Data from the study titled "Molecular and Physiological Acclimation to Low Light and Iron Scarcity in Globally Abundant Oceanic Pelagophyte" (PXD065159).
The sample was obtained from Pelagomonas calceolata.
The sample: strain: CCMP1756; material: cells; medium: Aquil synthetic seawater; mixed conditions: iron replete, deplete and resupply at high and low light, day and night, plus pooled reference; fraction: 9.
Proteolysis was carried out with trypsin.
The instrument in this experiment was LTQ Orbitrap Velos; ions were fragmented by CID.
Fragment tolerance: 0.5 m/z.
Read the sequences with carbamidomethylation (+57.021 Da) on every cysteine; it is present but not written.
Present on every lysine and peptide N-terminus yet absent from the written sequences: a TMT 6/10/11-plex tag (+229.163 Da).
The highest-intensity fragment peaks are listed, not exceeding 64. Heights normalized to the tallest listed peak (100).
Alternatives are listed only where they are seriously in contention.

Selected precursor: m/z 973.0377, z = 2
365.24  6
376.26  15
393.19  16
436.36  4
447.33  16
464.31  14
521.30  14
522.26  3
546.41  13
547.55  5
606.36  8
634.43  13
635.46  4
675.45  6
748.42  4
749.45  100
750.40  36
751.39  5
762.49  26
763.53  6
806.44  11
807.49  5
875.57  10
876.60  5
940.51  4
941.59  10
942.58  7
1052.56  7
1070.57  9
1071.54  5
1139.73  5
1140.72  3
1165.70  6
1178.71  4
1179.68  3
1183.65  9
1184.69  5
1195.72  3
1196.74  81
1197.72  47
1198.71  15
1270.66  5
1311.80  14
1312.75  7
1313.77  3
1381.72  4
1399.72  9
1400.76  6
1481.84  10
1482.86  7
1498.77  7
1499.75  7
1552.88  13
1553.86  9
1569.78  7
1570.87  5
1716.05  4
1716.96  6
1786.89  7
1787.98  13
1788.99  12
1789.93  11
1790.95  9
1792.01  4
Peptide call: YAGLDGYTISEVAK - 0.99
Molecular formula: C83[13C]8H143N17[15N]2O27 | Calculated mass: 1944.0610 Da | Error: -0.1 ppm | Share of listed intensity explained: 85% | Bonds covered: 12 of 13 | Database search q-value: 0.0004 | Measured neutral mass: 1944.061 Da | Order not fixed by the main ion series: Y7-T8
Peaks accounted for:
365.24 → a1+
376.26 → y1+
393.19 → b1+
436.36 → a2+
447.33 → y2+
464.31 → b2+
521.30 → b3+
522.26 → b3+ iso1
546.41 → y3+
547.55 → y3+ iso1
606.36 → a4+
634.43 → b4+
635.46 → b4+ iso1
675.45 → y4+
749.45 → b5+
750.40 → b5+ iso1
762.49 → y5+
763.53 → y5+ iso1
806.44 → b6+
807.49 → b6+ iso1
875.57 → y6+
876.60 → y6+ iso1
941.59 → a7+
1052.56 → b8-H2O+
1070.57 → b8+
1071.54 → b8+ iso1
1139.73 → y8+
1140.72 → y8+ iso1
1165.70 → b9-H2O+
1178.71 → y9-H2O+
1183.65 → b9+
1184.69 → b9+ iso1
1196.74 → y9+
1197.72 → y9+ iso1
1270.66 → b10+
1311.80 → y10+
1312.75 → y10+ iso1
1381.72 → b11-H2O+
1399.72 → b11+
1400.76 → b11+ iso1
1481.84 → y12+
1482.86 → y12+ iso1
1498.77 → b12+
1499.75 → b12+ iso1
1552.88 → y13+
1553.86 → y13+ iso1
1569.78 → b13+
1570.87 → b13+ iso1